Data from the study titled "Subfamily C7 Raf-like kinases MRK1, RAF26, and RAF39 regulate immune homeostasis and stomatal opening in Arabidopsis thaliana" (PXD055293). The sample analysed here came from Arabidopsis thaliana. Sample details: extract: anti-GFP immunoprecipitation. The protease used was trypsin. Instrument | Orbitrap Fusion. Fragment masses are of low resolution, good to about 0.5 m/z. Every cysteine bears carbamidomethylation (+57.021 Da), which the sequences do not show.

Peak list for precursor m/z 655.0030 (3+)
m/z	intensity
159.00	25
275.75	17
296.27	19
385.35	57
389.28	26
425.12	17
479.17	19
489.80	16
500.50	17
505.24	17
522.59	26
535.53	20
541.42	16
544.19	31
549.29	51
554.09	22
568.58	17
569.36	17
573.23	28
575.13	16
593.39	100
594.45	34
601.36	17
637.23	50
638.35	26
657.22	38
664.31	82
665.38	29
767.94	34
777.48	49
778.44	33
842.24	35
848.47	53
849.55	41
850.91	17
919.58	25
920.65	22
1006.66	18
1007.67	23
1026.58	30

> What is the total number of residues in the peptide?
The peptide has 18 residues.

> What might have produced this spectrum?
REVPSSWDSAALAGFIEK
Chance of being right: 0.99

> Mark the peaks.
y5+ 593.39
y6+ 664.31
b3+ 385.35
y8+ 848.47
b10-H2O++ 549.29
y7+ 777.48
y5+ isotope 594.45
y6+ isotope 665.38
y3+ 389.28
b9++ 522.59
y9+ 919.58
imm W 159.00
b8++ 479.17
y10+ 1006.66
b5+ 569.36